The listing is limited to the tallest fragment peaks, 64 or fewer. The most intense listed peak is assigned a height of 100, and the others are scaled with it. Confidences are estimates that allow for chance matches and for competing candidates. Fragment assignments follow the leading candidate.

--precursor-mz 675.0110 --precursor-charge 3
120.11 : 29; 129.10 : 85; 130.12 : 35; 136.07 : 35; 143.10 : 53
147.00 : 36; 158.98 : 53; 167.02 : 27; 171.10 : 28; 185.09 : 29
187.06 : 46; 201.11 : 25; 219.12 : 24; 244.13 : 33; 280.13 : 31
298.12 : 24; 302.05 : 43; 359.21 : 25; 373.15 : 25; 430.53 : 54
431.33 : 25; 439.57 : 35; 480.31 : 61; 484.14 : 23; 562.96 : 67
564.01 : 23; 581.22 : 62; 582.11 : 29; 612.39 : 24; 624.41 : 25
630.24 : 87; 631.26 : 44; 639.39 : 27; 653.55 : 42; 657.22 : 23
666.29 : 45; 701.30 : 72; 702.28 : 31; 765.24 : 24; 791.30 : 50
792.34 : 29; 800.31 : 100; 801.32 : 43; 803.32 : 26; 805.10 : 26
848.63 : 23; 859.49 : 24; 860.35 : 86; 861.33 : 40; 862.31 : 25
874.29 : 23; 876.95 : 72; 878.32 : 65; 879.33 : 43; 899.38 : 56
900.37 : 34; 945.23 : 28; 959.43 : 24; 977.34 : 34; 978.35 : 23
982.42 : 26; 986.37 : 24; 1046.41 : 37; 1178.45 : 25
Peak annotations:
| m/z | ion |
|---|---|
| 147.00 | y1+ |
| 630.24 | y6+ |
| 701.30 | y7+ |
| 800.31 | y8+ |
| 899.38 | y9+ |
| 1046.41 | y10+ |
| 765.24 | y15++ |
| 219.12 | b3++ |
| 581.22 | b5+ |
| 791.30 | b7+ |
| 878.32 | b8+ |
| 439.57 | b8++ |
| 977.34 | b9+ |
| 562.96 | b10++ |
| 612.39 | b11++ |
| 129.10 | y1-H2O+ |
| 860.35 | b8-H2O+ |
| 959.43 | b9-H2O+ |
| 480.31 | b9-H2O++ |
| 280.13 | a2+ |
| 167.02 | a1+ or y3++ |
| 582.11 | b5+ iso1 |
| 631.26 | y6+ iso1 |
| 702.28 | y7+ iso1 |
| 792.34 | b7+ iso1 |
| 801.32 | y8+ iso1 |
| 861.33 | b8-H2O+ iso1 |
| 879.33 | b8+ iso1 |
| 900.37 | y9+ iso1 |
| 978.35 | b9+ iso1 |
Interpretation: H[Carbamidomethyl]IEGSPISVM[Oxidation]VVAPEAADK [35%]; or HIE[Carbamidomethyl]GSPISVM[Oxidation]VVAPEAADK [20%]; or [Carbamidomethyl]-HIEGSPISVM[Oxidation]VVAPEAADK [15%]; or none of these [30%]

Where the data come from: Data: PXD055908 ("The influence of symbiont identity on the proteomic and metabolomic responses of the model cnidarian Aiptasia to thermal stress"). The sample was prepared from Exaiptasia diaphana. Experimental condition: material: host tissue fraction (symbionts removed). The protein sample was treated with trypsin for digestion. Fragmentation was carried out by HCD, with Orbitrap Fusion Lumos as the instrument. Fragment tolerance: 0.5 m/z.